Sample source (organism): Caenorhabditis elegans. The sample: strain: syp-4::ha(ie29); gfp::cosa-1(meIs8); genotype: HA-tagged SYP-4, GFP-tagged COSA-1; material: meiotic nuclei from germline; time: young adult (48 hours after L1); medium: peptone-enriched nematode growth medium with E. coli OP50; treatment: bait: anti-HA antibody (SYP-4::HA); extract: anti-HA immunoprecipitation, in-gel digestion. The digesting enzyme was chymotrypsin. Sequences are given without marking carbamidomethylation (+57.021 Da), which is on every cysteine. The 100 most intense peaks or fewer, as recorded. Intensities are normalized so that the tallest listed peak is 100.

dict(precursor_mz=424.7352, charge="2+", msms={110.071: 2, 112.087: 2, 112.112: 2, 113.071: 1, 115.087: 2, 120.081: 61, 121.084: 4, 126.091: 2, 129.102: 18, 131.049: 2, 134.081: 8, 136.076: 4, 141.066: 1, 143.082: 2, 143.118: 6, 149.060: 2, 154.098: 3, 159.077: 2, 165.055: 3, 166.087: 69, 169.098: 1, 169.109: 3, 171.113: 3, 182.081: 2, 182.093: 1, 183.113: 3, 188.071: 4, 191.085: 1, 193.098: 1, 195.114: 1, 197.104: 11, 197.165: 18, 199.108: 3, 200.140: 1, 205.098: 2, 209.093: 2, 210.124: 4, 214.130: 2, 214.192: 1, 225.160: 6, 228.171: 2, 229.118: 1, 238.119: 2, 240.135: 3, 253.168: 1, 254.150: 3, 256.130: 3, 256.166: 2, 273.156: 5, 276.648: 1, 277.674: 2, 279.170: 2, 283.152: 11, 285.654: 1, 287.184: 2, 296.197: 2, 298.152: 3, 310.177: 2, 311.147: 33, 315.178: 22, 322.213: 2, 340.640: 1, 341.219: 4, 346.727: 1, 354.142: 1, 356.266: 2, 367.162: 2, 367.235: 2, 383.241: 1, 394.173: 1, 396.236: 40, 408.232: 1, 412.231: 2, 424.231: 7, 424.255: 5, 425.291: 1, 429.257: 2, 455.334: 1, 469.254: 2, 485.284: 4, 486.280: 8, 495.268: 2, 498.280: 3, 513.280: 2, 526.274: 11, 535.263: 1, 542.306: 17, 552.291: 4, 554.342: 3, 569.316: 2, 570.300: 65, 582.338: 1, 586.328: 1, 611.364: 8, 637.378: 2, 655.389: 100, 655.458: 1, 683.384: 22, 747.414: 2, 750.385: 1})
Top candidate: TGRPTGLF (prob. 99%)
Monoisotopic mass: 847.4552 Da
Mass error: +0.8 ppm
Bond coverage: 7 of 7
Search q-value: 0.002
From protein: Stress-induced protein 1 (sip-1, Q20363)
Measured neutral mass: 847.456 Da
Peak assignments: Imm-R-17 112.087 | Imm-F 120.081 | Imm-F 13C 121.084 | b2-18 141.066 | b2 159.077 | y1 166.087 | PTG-18 internal 238.119 | PTG internal 256.130 | b6-18(2+) 276.648 | y2 279.170 | b6(2+) 285.654 | a3 287.184 | b3-17 298.152 | b3 315.178 | b4 412.231 | a5 485.284 | b5-18 495.268 | b5 513.280 | a6 542.306 | b6-18 552.291 | b6 570.300 | a7 655.389 | b7 683.384 | y7 747.414